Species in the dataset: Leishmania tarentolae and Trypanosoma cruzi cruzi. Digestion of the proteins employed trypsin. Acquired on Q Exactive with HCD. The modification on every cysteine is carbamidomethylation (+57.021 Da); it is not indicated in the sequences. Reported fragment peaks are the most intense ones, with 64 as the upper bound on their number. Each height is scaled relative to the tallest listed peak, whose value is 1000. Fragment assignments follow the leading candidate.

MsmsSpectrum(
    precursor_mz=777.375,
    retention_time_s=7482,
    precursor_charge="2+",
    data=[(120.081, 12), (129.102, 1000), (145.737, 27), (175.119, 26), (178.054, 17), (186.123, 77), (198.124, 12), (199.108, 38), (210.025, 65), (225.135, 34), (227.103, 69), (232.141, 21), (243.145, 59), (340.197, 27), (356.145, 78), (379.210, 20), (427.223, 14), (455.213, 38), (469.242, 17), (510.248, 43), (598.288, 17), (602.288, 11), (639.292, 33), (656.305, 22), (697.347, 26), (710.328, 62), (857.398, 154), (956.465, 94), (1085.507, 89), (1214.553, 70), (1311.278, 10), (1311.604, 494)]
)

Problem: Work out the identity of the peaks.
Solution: 175.119 y1 +R, 232.141 y2 +G, 379.210 y3 +F, 510.248 y4 +M, 639.292 y5 +E, 710.328 y6 +A, 857.398 y7 +F, 956.465 y8 +V, 1085.507 y9 +E, 1214.553 y10 +E, 1311.604 y11 +P, 656.305 y11 2+, 243.145 b3 +GGK, 340.197 b4 +P, 469.242 b5 +E, 598.288 b6 +E, 697.347 b7 +V, 225.135 b3-H2O, 186.123 internal GK, 199.108 internal PE-CO, 227.103 internal PE, 356.145 internal PEE, 455.213 internal PEEV, 120.081 imm F

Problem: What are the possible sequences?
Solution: GGKPEEVFAEMFGR, 99%

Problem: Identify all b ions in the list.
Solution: b3, b4, b5, b6 and b7.